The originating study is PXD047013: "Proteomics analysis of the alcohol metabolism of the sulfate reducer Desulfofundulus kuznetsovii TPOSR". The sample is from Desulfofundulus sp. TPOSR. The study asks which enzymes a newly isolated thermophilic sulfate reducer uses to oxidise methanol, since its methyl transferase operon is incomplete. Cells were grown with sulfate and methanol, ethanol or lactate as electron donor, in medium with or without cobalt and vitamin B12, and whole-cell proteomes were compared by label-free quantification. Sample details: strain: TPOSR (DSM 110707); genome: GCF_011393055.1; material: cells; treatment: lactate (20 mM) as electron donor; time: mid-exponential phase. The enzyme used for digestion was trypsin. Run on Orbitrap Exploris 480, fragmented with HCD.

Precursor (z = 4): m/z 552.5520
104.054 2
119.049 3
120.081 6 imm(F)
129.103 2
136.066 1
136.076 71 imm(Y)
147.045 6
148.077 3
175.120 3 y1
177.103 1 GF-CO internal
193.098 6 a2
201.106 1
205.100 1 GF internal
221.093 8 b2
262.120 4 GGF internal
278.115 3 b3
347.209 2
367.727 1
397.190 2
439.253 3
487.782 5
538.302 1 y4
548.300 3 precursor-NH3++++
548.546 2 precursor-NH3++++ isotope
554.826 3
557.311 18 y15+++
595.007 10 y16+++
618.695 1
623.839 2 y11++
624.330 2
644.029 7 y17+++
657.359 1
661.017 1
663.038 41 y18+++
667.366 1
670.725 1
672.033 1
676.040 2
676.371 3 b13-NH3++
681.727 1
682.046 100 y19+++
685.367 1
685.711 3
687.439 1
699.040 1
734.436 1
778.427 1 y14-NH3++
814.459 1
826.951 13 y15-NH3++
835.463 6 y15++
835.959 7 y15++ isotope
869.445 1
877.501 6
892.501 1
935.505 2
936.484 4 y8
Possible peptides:
- YGGFIPGIRPGRPTAEYISR	0.90
Modifications: none | Formula: C101H155N29O27 | Theoretical neutral mass: 2206.1647 Da | Cleavages seen: 9 of 19 | Observed mass: 2206.179 Da